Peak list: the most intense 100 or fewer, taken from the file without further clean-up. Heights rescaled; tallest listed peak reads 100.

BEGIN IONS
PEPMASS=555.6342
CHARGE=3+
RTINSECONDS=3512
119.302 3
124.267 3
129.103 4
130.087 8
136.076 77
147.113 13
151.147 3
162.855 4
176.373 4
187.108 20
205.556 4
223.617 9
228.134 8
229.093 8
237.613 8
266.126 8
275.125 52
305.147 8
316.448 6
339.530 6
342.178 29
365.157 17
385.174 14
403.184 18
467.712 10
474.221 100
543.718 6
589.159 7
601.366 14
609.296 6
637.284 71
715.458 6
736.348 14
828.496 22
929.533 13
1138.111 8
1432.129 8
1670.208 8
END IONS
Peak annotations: 147.113 [y1] | 601.366 [y5] | 828.496 [y7] | 929.533 [y8] | 275.125 [b2] | 403.184 [b3] | 474.221 [b4] | 237.613 [b4++] | 637.284 [b5] | 736.348 [b6] | 129.103 [y1-H2O] | 130.087 [y1-NH3] | 385.174 [b3-H2O] | 467.712 [b8-NH3++] | 228.134 [internal-NL] | 229.093 [internal-NN] | 266.126 [internal-HQ] | 342.178 [internal-NLN] | 136.076 [imm. Y]
Putative peptide: HHQAYVTNLNNLIK
Confidence: almost certain
Theoretical neutral mass: 1663.8794 Da | Error: +0.8 ppm | Intensity explained: 78% | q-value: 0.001 | Neutral mass: 1663.881 Da | Residues whose order the peaks leave open: N8-L9, N10-I13

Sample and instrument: The sample was digested using trypsin.